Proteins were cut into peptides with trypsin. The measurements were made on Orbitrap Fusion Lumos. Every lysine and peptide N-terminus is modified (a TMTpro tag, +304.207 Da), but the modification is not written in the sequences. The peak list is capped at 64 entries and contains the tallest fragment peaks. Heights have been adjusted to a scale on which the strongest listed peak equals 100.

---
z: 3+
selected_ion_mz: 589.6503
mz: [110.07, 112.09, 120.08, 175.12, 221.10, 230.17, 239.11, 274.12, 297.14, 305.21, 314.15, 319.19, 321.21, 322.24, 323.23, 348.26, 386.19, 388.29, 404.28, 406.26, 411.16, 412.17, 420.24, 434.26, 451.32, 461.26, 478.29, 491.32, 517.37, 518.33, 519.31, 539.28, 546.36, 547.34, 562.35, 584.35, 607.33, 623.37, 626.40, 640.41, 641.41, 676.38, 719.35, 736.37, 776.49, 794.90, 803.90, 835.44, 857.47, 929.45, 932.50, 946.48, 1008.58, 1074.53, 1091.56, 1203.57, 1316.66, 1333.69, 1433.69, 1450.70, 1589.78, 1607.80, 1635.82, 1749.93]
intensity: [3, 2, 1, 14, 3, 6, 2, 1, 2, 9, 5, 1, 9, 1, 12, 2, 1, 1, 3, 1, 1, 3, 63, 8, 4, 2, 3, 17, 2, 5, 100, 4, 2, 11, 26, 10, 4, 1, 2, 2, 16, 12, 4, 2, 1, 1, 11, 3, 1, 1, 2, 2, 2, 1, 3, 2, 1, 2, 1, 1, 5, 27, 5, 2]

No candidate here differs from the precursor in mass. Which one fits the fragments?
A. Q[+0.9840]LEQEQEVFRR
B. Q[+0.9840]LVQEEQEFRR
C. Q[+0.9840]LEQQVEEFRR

C

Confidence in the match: 99%
Annotation: 175.12 y1, 676.38 b3, 547.34 b2, 305.21 intact tag, 434.26 b1, 719.35 y5-NH3, 607.33 y4, 478.29 y3, 1091.56 y8, 835.44 y6, 932.50 b5, 946.48 y7-NH3, 736.37 y5, 1333.69 y10, 461.26 y3-NH3, 112.09 imm. R-NH3, 1203.57 y9-NH3, 1074.53 y8-NH3, 120.08 imm. F, 1316.66 y10-NH3, 406.26 a1